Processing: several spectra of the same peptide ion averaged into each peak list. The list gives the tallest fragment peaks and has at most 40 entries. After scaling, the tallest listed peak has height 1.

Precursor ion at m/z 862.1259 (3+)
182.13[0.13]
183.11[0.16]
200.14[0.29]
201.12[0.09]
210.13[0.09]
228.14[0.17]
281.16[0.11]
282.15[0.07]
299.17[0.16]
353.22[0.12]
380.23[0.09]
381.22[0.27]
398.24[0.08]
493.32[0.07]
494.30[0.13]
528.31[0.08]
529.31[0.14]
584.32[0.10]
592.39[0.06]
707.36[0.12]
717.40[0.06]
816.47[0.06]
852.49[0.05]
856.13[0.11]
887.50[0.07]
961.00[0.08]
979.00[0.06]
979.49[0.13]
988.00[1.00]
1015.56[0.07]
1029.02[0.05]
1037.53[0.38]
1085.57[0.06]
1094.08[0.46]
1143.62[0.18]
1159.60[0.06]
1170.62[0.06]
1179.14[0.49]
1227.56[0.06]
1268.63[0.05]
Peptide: QVAVLVPTTLLAQQHYDNFRDR (strong)
Modifications: none; Monoisotopic mass: 2583.3558 Da; Explained intensity: 77%; From protein: Transcription-repair-coupling factor (mfd, P30958); Position in protein: 651-672; Taxon: Escherichia coli
Matched peaks: 707.36 -> y(5), 988.00 -> y(16)++, 1037.53 -> y(17)++, 1094.08 -> y(18)++, 1143.62 -> y(19)++, 1179.14 -> y(20)++, 228.14 -> b(2), 299.17 -> b(3), 398.24 -> b(4), 979.00 -> y(16)-H2O++, 979.49 -> y(16)-NH3++, 1029.02 -> y(17)-NH3++, 1085.57 -> y(18)-NH3++, 1170.62 -> y(20)-NH3++, 210.13 -> b(2)-H2O, 281.16 -> b(3)-H2O, 282.15 -> b(3)-NH3, 380.23 -> b(4)-H2O, 381.22 -> b(4)-NH3, 493.32 -> b(5)-H2O, 494.30 -> b(5)-NH3, 592.39 -> b(6)-H2O, 200.14 -> a(2), 856.13 -> parent-H2O+++

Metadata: The origin of the sample is Escherichia coli. Fragmentation method: HCD.